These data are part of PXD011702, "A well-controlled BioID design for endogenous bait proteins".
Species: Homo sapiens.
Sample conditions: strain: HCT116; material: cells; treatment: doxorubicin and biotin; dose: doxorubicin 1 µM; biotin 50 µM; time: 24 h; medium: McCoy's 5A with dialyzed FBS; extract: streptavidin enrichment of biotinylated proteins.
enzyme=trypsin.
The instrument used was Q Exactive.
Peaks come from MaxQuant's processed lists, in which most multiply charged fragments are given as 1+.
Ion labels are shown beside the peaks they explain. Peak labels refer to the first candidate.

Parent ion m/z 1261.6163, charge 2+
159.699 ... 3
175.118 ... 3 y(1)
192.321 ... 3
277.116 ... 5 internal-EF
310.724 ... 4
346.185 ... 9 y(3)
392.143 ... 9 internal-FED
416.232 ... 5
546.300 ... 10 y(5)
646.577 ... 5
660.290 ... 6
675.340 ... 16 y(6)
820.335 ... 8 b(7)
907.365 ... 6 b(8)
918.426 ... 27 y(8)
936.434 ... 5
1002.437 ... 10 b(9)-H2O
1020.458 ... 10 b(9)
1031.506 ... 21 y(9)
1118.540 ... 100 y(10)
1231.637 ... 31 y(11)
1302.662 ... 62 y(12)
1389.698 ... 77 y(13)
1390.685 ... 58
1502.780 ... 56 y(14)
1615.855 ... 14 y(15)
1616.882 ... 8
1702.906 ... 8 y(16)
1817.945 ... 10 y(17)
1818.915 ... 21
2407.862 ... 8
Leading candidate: AEFEDLDSLLSALSLNEESLGNR
Confidence: 0.99
Modified residues: none
Share of listed intensity explained: 79%
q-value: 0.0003
Protein's organism: Homo sapiens
Peptide ends: one end was not made by the enzyme
Residues whose order the peaks leave open: A1-L6, N16-E17, S19-L20, G21-N22